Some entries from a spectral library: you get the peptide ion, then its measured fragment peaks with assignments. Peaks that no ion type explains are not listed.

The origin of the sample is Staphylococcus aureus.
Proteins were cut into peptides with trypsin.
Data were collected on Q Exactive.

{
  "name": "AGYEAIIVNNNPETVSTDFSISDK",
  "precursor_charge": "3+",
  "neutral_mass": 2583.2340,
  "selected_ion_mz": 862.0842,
  "m_z": [136.08, 147.11, 227.10, 229.09, 292.13, 310.14, 328.15, 343.14, 349.17, 364.15, 403.16, 421.17, 442.20, 462.26, 464.21, 474.20, 492.21, 549.29, 577.30, 587.28, 605.29, 690.38, 696.36, 704.34, 718.38, 811.39, 817.45, 912.43, 981.45, 999.46, 1098.53, 1142.54, 1159.58, 1199.58, 1310.61, 1328.62, 1407.67, 1425.67],
  "h": [17.9, 3.6, 13.2, 8.8, 10.8, 10.4, 4.9, 7.5, 25.0, 8.5, 7.7, 14.0, 5.9, 8.4, 7.7, 8.8, 41.4, 13.4, 14.1, 5.3, 46.5, 5.7, 19.8, 6.9, 14.4, 17.7, 8.6, 25.7, 4.5, 100.0, 27.9, 5.7, 8.9, 43.1, 6.3, 6.0, 10.5, 56.6],
  "assignment": ["immonium Y", "y1", "internal-PE", "internal-NN", "b3", "internal-PET-H2O", "internal-PET", "internal-NNN", "y3", "internal-YEA", "b4-H2O", "b4", "internal-VNNN", "y4", "a5", "b5-H2O", "b5", "y5", "a6", "b6-H2O", "b6", "a7", "y6", "y13-H2O 2+", "b7", "y7", "b8", "y8", "y9-H2O", "y9", "y10", "b11-NH3", "b11", "y11", "y12-H2O", "y12", "y13-H2O", "y13"]
}
Probability: 99%

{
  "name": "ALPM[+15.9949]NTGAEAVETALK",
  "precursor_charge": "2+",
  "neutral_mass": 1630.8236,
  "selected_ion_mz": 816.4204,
  "m_z": [129.10, 147.11, 157.13, 245.09, 260.20, 331.23, 359.14, 432.28, 460.19, 561.32, 588.24, 660.39, 667.32, 731.43, 860.47, 931.51, 988.53, 1071.57, 1089.58, 1185.61, 1203.62, 1286.66, 1350.65, 1383.71, 1429.70, 1447.71, 1560.79],
  "h": [1.6, 2.5, 2.8, 12.3, 3.4, 2.4, 4.7, 5.5, 5.0, 5.3, 1.3, 4.1, 1.2, 5.6, 7.5, 4.1, 21.1, 1.0, 10.8, 2.4, 24.5, 2.9, 2.4, 20.2, 9.1, 100.0, 1.4],
  "assignment": ["y1-H2O", "y1", "a2", "internal-PM[+15.9949]", "y2", "y3", "internal-PM[+15.9949]N", "y4", "internal-PM[+15.9949]NT", "y5", "internal-PM[+15.9949]NTGA", "y6", "y13-NH3 2+", "y7", "y8", "y9", "y10", "y11-H2O", "y11", "y12-H2O", "y12", "y13-CH4SO", "y13", "y14-CH4SO", "y14-H2O", "y14", "y15"]
}
Probability: 99%